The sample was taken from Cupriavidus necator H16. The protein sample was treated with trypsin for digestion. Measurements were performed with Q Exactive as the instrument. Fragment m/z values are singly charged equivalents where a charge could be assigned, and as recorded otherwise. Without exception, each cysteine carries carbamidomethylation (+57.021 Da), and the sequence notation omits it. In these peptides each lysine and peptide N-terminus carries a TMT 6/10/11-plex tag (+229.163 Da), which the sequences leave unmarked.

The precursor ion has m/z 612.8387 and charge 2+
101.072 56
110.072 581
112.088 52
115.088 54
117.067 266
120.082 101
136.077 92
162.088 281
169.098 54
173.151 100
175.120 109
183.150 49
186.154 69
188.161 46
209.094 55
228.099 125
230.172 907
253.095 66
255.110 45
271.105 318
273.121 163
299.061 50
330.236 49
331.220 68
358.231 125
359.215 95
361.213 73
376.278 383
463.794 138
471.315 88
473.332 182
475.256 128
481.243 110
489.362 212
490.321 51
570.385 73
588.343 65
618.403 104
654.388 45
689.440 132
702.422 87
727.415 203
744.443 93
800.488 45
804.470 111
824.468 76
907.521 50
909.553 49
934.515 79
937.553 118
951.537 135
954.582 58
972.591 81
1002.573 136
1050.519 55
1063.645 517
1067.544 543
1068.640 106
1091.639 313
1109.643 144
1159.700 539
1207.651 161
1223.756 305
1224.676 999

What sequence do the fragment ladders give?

Precursor (2+) at m/z 612.8387: neutral mass 1223.663 Da.

From a start of one proton (1.007), the b ions read from the N-terminal end:
b1 361.213: +360.206 = M with the terminal +229.16
b2 475.256: +114.043 = N
b3 588.343: +113.087 = L/I
b4 744.443: +156.100 = R
b6 954.582: +210.139 = a gap (could be L/I + P, in either order)
b7 1091.639: +137.057 = H
Whole peptide (MH+, less water) minus the last b ion: 115.02 = D

These singly charged ions give only part of the sequence: MNLR<gap 210.139>HD. Leu and Ile weigh the same, so both are written L.

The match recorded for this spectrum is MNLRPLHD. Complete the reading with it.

Gap 210.139 -> PL (210.137)
Its calculated mass is 1223.665 Da, and the precursor gives 1223.663.

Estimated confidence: secure, 98%
Marked peaks: 110.072 is imm H, 112.088 is imm R-NH3, 230.172 is whole tag, 253.095 is y2-H2O, 271.105 is y2, 361.213 is b1, 475.256 is b2, 481.243 is y4, 588.343 is b3, 727.415 is b4-NH3, 744.443 is b4, 824.468 is b5-NH3, 937.553 is b6-NH3, 954.582 is b6, 1063.645 is a7, 1091.639 is b7, 1224.676 is prec